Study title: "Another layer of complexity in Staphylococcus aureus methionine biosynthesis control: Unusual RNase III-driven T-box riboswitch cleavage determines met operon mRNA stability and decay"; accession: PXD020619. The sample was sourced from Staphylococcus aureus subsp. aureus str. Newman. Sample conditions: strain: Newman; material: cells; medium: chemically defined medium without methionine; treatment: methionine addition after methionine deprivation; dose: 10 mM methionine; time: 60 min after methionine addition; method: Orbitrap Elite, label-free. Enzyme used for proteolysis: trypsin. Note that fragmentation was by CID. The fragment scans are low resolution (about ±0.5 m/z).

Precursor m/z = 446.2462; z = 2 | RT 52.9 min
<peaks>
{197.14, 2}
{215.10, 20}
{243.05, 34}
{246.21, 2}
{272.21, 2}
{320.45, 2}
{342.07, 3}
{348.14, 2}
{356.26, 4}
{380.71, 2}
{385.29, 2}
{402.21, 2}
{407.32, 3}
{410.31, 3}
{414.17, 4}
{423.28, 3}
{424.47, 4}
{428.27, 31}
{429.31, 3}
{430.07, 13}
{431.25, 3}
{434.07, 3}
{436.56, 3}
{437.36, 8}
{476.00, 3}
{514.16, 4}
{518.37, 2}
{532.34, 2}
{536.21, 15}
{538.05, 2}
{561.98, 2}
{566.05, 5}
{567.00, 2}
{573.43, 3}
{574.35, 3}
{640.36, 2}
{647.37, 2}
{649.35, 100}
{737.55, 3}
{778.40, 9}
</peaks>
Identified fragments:
y3	407.32
y4	536.21
y5	649.35
y6	778.40
b2	243.05
b3	356.26
a2	215.10
p-H2O++	437.36
Putative peptide: LEIEM(ox)LK 95%
Modifications: oxidation on M5 | Intensity explained: 61% | Backbone bonds with an ion: 4 of 6 | Order not shown by the fragments: M5-K7